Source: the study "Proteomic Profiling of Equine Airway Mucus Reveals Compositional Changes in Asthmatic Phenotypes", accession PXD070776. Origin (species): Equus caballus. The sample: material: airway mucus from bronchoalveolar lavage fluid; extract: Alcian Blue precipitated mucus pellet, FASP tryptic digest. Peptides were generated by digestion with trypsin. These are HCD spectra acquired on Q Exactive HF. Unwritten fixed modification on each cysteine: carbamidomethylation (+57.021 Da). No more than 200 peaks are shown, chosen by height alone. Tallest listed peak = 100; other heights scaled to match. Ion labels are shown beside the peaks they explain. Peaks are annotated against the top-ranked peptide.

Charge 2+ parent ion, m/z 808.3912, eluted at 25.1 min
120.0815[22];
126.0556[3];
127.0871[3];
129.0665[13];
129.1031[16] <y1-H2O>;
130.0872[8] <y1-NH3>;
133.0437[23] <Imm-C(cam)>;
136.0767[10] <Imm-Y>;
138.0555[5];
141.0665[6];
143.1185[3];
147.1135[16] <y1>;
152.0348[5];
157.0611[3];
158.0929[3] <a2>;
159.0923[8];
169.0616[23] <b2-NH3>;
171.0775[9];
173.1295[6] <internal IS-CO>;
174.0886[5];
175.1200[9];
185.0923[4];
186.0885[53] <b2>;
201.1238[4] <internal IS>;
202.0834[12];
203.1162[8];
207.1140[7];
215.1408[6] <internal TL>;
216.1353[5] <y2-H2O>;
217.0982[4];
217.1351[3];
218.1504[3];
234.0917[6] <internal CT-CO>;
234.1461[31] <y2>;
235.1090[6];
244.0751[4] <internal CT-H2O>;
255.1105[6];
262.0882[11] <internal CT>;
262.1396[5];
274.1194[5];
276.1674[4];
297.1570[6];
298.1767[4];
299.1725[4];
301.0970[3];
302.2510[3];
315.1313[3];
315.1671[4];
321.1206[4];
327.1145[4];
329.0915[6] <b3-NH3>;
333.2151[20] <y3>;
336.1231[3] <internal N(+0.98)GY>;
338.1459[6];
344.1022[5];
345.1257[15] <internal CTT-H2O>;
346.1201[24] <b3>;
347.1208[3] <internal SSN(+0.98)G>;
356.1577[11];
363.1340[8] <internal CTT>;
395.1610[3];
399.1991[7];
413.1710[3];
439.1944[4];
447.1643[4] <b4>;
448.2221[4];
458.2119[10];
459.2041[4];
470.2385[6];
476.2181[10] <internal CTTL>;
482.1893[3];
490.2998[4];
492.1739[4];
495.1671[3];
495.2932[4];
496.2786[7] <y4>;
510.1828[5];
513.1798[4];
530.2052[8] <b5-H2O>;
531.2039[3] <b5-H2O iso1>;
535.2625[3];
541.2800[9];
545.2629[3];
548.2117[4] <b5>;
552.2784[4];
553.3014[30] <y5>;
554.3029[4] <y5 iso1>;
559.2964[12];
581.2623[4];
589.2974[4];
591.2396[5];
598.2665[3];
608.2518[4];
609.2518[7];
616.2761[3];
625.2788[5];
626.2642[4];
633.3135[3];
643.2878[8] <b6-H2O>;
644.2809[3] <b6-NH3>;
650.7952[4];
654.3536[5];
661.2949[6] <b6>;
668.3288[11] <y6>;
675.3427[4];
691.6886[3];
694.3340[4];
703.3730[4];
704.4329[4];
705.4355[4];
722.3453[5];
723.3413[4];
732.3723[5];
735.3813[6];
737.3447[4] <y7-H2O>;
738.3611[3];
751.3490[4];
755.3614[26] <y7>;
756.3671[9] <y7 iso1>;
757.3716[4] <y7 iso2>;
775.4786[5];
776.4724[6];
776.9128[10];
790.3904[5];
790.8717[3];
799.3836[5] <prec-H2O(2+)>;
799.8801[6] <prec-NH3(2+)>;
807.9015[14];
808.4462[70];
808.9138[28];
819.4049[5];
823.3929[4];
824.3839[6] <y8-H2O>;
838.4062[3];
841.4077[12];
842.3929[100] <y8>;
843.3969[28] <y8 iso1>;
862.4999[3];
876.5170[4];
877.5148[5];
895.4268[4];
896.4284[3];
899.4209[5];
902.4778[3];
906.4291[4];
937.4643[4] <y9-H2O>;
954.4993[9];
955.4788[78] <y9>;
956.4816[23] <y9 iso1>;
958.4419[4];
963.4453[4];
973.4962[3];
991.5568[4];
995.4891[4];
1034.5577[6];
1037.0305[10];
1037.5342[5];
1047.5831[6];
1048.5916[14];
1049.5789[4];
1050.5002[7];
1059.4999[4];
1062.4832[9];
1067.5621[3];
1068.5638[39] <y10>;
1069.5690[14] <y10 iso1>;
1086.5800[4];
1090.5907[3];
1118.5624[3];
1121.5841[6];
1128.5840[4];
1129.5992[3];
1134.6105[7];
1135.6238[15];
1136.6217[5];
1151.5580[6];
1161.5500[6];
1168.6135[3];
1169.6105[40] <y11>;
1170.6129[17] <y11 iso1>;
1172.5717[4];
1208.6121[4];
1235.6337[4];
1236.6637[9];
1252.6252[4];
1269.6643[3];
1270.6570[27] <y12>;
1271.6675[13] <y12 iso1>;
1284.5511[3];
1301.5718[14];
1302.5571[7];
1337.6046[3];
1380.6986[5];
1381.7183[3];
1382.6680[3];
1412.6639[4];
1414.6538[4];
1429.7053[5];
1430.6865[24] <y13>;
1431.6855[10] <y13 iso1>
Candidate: GQCTTLISSN(+0.98)GYVSK (prob. 99%)
Modifications: deamidation on N10
Error: +7.4 ppm
Protein: Polymeric immunoglobulin receptor (PIGR, A0A9L0T780)
Position in protein: 162-176
Taxon: Equus caballus
Precursor neutral mass: 1614.768 Da